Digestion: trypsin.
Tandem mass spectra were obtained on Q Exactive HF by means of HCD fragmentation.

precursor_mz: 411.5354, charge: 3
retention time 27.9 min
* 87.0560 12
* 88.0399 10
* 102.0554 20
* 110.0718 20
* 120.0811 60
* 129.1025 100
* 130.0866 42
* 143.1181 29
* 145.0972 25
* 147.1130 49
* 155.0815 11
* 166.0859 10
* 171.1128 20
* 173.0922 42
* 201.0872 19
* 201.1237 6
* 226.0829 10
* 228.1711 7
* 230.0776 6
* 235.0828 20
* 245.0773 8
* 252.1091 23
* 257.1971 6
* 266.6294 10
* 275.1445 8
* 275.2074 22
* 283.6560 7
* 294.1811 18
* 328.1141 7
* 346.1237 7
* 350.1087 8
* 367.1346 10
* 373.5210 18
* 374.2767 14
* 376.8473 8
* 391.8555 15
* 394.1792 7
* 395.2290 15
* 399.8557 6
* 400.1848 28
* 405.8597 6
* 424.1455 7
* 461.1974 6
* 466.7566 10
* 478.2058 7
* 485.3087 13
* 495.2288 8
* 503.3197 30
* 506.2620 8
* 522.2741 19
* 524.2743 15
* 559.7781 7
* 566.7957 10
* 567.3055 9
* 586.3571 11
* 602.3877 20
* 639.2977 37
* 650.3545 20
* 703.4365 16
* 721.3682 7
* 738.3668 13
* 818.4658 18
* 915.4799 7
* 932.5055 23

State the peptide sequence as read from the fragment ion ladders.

Precursor neutral mass is 1231.584 Da (m/z 411.5354, charge state 3+).

Starting from water plus a proton (19.018), the y series reads from the C-terminus:
y1 147.1130: +128.0952 = K
y2 294.1811: +147.0681 = F
y3 395.2290: +101.0479 = T
y4 524.2743: +129.0453 = E
y5 639.2977: +115.0234 = D
y6 738.3668: +99.0691 = V
Last y -> MH+ (whole peptide): 494.22 = an unassigned stretch

Take a proton (1.007) as the start and read the b series from the N-terminus:
b2 252.1091: +251.1018 = a gap consistent with H + N
b3 367.1346: +115.0255 = D
b4 495.2288: +128.0942 = K

That gives [251.1018 Da]DKVDETFK; these steps do not settle the rest.

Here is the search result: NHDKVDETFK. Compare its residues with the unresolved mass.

Gap 251.1018 -> NH (251.102)
Calculated mass 1231.583 Da; observed 1231.584 Da.

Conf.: confident, 99%
Peaks accounted for: y1-H2O = 129.10, immonium F = 120.08, y1 = 147.11, y1-NH3 = 130.09, y5 = 639.30, b2 = 252.11, b2-NH3 = 235.08, immonium E = 102.06, immonium H = 110.07, y2 = 294.18, y9^3 = 373.52, y3 = 395.23, y4 = 524.27, y6 = 738.37, a1 = 87.06, b3 = 367.13, immonium D = 88.04, b4 = 495.23, b3-NH3 = 350.11, y4-H2O = 506.26, b4-NH3 = 478.21, int(DET) = 346.12, y9^2 = 559.78, int(DET-H2O) = 328.11, precursor-NH3^3 = 405.86
Looks chimeric with: VAENDTVEVKK, charge 3, m/z 411.22; its peaks: b2 = 171.11, y2 = 275.21, y3 = 374.28, y4 = 503.32, y5 = 602.39, y6 = 703.44, y7 = 818.47, y8 = 932.51